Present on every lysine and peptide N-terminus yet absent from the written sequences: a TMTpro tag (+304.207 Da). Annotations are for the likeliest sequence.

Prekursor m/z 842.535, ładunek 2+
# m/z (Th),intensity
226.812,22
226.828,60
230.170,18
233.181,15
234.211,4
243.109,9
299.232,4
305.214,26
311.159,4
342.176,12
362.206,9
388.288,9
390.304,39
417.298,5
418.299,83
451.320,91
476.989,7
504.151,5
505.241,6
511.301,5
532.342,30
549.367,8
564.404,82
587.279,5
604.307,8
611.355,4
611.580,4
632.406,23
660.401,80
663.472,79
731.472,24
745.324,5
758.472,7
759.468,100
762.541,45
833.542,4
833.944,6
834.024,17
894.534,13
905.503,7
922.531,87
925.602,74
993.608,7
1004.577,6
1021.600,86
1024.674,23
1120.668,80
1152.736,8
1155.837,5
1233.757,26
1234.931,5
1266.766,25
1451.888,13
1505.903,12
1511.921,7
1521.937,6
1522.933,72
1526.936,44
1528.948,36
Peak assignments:
451.320  y1
564.404  y2
663.472  y3
762.541  y4
925.602  y5
1024.674  y6
1152.736  y7
1266.766  y8
418.299  b1
532.342  b2
660.401  b3
759.468  b4
922.531  b5
1021.600  b6
1120.668  b7
1233.757  b8
905.503  b5-NH3
1004.577  b6-NH3
390.304  a1
632.406  a3
731.472  a4
894.534  a5
993.608  a6
834.024  p-NH3++
243.109  int NQ
342.176  int NQV
362.206  int VYV
505.241  int NQVY
305.214  whole tag
Matches:
* INQVYVVLK (confidence 99%)
Bonds covered: 8 of 8

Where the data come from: Protease used: trypsin. The measurements were made on Orbitrap Fusion Lumos.